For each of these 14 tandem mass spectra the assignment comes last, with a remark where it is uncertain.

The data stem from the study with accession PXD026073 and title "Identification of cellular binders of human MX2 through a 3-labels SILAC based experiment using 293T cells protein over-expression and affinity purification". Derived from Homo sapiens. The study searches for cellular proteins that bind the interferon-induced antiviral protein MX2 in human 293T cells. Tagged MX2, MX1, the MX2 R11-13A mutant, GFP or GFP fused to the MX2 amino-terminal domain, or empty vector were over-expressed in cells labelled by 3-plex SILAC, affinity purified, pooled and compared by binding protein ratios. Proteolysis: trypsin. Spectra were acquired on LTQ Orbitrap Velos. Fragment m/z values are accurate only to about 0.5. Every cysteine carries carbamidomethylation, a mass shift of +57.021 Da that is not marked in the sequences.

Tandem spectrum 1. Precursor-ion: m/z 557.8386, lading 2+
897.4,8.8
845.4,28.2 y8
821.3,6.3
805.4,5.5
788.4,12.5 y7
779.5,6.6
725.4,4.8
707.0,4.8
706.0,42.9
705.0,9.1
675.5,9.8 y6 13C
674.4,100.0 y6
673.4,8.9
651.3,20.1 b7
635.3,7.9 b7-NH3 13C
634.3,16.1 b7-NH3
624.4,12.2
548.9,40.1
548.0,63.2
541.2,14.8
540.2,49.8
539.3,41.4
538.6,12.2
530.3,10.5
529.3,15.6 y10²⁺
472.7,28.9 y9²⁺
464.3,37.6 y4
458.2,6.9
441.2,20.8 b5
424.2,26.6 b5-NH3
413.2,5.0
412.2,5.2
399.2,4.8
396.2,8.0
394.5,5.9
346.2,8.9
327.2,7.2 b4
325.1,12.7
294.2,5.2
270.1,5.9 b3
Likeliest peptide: GLVGNPLPSVR(+6.02) (very high)
Monoisotopic mass: 1113.6602 Da
Bonds covered: 6 of 10
Observed mass: 1113.663 Da

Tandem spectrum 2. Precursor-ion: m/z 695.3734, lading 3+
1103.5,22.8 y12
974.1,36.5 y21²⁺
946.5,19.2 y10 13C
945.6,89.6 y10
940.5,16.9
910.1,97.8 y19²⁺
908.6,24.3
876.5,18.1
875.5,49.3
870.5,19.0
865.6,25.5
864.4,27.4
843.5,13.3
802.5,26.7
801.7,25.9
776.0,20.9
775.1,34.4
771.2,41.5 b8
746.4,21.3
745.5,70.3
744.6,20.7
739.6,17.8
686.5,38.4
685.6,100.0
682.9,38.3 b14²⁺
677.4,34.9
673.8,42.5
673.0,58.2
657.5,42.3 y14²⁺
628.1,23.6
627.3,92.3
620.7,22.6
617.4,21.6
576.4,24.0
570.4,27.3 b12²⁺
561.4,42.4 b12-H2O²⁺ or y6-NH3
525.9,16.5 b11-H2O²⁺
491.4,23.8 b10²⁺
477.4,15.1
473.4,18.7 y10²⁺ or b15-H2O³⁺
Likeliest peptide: HGAPSPSHPISAPQAAAAAALR(+6.02) (low)
Observed mass: 2083.098 Da

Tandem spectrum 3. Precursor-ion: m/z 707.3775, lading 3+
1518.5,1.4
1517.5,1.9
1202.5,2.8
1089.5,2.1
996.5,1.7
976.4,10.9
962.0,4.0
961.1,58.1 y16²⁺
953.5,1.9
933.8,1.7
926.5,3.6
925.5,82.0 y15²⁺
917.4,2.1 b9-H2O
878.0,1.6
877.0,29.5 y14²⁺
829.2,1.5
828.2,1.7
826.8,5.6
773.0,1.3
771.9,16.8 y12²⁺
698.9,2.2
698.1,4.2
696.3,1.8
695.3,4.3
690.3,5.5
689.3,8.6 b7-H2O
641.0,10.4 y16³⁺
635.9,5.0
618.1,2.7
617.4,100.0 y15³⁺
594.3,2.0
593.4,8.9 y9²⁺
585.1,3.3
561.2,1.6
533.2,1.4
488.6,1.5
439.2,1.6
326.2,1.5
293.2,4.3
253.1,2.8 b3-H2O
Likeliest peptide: QAAPPIELDAVWEDIR(+6.02)ER(+6.02) (very high)
Monoisotopic mass: 2119.1101 Da
Bonds covered: 5 of 17
Observed mass: 2119.111 Da

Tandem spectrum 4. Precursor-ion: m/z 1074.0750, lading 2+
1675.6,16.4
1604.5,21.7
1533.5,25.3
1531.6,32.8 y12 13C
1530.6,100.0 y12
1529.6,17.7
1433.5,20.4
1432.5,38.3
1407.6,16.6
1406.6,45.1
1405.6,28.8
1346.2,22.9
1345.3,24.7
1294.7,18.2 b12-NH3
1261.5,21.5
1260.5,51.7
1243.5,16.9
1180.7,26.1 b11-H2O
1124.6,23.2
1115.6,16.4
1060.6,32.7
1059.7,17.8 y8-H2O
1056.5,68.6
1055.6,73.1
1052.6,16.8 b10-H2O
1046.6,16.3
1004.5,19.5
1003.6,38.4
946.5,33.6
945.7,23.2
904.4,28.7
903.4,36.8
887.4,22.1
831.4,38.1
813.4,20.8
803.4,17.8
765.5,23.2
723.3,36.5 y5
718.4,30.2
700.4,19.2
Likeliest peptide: TSTVDLPIENQLLWQIDR(+6.02) (very low); or PNTFIIRCLQWTTVIER (very low)
Observed mass: 2146.135 Da

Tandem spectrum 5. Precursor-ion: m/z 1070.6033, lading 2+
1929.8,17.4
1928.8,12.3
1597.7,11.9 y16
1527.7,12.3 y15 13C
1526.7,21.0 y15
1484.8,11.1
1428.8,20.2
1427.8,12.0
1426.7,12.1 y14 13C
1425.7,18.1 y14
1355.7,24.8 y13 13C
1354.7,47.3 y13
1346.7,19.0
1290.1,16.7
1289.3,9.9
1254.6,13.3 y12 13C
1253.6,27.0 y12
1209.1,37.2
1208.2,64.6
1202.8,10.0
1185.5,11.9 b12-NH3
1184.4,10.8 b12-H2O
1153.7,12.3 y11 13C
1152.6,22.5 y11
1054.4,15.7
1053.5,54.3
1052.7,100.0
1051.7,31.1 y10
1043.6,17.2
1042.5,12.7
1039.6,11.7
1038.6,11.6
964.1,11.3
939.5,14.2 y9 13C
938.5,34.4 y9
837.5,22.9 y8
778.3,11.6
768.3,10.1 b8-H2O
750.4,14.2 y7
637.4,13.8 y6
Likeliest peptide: SVENLATATTTLTSLAQLLGK(+8.01) (very high)
Monoisotopic mass: 2139.1878 Da
Bonds covered: 11 of 20
Observed mass: 2139.192 Da

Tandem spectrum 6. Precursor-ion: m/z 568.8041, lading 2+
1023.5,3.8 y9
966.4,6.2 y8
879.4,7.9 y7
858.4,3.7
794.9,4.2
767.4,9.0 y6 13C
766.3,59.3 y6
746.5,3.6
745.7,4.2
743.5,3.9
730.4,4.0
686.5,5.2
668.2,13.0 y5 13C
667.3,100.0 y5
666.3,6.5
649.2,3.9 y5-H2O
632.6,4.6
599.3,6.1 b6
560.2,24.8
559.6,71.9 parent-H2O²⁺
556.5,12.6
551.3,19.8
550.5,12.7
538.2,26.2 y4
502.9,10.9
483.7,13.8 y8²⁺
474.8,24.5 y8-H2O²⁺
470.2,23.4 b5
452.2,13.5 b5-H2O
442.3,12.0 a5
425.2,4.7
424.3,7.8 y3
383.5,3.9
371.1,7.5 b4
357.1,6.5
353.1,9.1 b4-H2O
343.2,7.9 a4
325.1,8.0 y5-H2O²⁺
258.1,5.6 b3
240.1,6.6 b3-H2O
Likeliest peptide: LGSLVENNER(+6.02) (very high)
Monoisotopic mass: 1135.5929 Da
Bonds covered: 7 of 9
Observed mass: 1135.594 Da

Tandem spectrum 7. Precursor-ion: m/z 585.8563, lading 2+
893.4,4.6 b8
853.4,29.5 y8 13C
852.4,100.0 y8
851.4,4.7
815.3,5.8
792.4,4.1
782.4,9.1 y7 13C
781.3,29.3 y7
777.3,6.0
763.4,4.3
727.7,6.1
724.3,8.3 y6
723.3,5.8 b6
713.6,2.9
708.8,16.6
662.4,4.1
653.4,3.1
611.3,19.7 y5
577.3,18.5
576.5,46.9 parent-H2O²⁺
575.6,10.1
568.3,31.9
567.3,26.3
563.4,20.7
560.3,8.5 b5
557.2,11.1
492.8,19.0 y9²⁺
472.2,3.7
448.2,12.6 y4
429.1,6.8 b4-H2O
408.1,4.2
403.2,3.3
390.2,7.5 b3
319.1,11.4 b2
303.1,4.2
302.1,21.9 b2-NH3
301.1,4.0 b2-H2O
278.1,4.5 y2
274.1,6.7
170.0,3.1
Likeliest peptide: WK(+4.03)AGLYGLPR(+6.02) (very high)
Monoisotopic mass: 1169.6954 Da
Bonds covered: 7 of 9
Observed mass: 1169.698 Da

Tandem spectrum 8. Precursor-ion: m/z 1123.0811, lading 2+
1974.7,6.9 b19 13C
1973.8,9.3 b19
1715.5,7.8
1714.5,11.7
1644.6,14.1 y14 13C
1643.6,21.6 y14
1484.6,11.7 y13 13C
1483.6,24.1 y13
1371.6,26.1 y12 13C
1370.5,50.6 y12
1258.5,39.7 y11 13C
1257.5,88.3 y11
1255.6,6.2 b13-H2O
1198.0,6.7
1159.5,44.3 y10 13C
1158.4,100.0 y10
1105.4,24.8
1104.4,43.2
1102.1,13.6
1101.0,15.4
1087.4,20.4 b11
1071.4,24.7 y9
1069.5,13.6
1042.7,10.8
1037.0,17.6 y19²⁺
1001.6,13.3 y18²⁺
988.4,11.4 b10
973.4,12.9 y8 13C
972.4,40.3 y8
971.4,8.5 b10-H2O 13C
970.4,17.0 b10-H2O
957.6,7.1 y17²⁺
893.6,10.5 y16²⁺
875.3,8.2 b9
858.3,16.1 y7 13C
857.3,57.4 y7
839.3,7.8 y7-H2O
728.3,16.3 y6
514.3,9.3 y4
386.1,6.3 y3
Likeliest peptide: TAASEAACLIVSVDETIKNPR (very high)
Monoisotopic mass: 2244.1420 Da
Bonds covered: 16 of 20
Observed mass: 2244.148 Da

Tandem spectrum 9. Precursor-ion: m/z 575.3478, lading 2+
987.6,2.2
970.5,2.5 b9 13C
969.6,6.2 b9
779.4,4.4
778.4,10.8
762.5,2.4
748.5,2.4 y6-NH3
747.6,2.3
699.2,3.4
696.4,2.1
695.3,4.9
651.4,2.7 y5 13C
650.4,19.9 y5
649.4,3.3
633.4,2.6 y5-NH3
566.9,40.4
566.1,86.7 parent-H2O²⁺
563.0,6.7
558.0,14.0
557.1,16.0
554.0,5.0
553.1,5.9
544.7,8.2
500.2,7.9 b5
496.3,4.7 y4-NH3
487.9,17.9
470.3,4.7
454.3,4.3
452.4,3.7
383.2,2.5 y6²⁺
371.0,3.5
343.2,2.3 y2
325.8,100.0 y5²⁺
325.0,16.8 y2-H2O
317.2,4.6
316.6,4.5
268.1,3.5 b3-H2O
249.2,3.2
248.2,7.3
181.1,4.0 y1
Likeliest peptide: ATLVDHGIR(+6.02)R(+6.02) (moderate)
Observed mass: 1148.681 Da

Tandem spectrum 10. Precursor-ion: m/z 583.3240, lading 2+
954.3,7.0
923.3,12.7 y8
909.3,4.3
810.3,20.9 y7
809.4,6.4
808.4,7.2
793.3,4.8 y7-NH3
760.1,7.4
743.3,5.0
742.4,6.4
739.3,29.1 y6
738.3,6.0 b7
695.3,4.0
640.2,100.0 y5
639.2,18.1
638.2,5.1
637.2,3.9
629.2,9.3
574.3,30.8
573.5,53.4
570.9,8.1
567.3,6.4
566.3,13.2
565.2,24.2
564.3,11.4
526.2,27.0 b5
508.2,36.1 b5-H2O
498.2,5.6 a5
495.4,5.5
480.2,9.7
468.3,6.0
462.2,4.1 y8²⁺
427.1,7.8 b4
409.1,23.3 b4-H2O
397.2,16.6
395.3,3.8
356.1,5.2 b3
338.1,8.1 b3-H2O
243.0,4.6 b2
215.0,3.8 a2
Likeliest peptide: ELLAVPDNYK(+4.03) (very high)
Monoisotopic mass: 1164.6328 Da
Bonds covered: 5 of 9
Observed mass: 1164.633 Da

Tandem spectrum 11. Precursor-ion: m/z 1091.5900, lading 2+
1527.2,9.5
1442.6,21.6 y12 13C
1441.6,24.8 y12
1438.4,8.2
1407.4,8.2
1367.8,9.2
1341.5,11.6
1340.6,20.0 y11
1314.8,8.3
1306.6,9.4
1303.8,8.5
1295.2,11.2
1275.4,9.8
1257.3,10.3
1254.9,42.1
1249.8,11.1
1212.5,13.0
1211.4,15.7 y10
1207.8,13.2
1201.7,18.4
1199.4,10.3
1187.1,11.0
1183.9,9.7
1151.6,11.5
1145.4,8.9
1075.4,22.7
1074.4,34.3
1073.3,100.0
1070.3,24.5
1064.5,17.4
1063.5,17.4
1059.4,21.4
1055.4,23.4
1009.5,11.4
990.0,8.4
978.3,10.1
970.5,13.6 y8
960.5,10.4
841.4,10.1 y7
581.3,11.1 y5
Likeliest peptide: LQSVQ(+0.98)ALTEIQEFISFISK (very low); or LQ(+0.98)SVQALTEIQEFISFISK (very low); or LQSVQALTEIQEFISFISK as its M+1 isotope (very low)
Observed mass: 2181.165 Da

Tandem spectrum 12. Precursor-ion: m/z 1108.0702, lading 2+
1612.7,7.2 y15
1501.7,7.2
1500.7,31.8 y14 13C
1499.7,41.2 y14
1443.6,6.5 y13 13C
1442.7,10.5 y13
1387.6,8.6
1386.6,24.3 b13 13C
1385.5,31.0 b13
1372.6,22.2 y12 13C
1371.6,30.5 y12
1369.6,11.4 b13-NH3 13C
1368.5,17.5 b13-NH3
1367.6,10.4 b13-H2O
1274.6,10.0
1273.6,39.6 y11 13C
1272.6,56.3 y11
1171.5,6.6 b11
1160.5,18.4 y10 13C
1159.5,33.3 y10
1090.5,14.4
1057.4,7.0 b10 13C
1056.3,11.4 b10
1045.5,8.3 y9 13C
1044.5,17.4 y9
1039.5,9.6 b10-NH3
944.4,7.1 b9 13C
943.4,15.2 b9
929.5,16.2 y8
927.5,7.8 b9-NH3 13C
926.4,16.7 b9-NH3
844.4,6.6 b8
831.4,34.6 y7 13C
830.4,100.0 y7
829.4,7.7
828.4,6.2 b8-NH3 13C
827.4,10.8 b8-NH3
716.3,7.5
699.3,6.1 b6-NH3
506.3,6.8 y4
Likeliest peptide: LSCQNLGAVLDDVPVQGFFK(+8.01) (very high)
Monoisotopic mass: 2214.1234 Da
Bonds covered: 10 of 19
Observed mass: 2214.126 Da

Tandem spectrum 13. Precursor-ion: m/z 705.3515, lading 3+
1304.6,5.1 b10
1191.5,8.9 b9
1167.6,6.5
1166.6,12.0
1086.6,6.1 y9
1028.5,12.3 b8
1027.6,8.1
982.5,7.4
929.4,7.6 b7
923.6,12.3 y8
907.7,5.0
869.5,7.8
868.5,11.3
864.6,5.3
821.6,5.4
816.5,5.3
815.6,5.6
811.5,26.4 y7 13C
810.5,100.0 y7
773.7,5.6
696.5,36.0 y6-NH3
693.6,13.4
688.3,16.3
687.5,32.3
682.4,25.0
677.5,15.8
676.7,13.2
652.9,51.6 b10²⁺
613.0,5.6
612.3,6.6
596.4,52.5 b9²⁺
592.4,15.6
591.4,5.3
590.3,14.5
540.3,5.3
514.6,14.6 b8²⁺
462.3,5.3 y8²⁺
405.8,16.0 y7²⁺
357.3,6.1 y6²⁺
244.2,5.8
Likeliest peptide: (+42.01)-ECCQPVLVYIPPQAELR (very low)
Observed mass: 2113.033 Da

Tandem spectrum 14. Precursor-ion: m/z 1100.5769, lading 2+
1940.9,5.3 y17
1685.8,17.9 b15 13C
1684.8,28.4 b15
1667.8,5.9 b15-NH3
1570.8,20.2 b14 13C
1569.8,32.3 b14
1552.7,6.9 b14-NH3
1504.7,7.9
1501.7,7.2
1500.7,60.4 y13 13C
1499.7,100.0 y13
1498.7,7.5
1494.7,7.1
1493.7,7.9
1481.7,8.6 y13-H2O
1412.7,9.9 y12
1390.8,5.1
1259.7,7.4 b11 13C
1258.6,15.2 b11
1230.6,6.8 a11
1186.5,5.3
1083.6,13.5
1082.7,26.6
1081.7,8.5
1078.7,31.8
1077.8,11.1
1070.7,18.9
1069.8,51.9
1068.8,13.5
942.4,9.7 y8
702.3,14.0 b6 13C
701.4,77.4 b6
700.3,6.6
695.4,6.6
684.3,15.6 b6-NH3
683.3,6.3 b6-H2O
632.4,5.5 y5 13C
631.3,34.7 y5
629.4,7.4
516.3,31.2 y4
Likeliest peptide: R(+6.02)PTPQDSPIFLPVDDTSFR(+6.02) (high)
Monoisotopic mass: 2199.1363 Da
Bonds covered: 6 of 18
Observed mass: 2199.139 Da